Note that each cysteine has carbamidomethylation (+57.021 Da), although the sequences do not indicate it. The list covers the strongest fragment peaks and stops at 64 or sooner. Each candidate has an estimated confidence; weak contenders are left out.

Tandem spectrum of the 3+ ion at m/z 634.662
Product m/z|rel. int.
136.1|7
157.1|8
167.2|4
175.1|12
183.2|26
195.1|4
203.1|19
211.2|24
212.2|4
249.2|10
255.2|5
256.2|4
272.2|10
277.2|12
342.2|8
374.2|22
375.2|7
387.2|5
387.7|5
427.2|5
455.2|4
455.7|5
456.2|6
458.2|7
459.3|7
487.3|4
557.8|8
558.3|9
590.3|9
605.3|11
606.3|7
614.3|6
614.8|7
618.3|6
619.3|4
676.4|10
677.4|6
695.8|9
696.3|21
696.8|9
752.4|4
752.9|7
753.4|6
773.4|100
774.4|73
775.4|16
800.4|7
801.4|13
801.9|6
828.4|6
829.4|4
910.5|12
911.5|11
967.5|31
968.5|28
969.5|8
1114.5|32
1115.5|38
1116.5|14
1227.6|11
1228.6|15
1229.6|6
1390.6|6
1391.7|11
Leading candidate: SDVPLYLFGHPAFWPR (very strong, 99%)
Monoisotopic mass: 1900.9624 Da | Share of listed intensity explained: 44% | Backbone bonds with an ion: 14 of 15 | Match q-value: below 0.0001
Labelled peaks:
- y6, 773.4
- y9, 1114.5
- y8, 967.5
- y11(2+), 696.3
- b2, 203.1
- y13(2+), 801.4
- y7, 910.5
- y1, 175.1
- y4, 605.3
- y10, 1227.6
- y5, 676.4
- y2, 272.2
- y1-18, 157.1
- y9(2+), 557.8
- b8-18(2+), 459.3
- y12(2+), 752.9
- y10(2+), 614.8
- immonium Y, 136.1
- y3, 458.2
- y11, 1390.6
- y5 iso1, 677.4
- y2-17, 255.2
- y6(2+), 387.2
- y7(2+), 455.7

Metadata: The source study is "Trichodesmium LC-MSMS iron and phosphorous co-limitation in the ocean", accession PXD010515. Species of origin: Trichodesmium erythraeum IMS101. For digestion, trypsin was used. For these measurements the instrument was Orbitrap Fusion. MS2 resolution: low (0.5 m/z tolerance).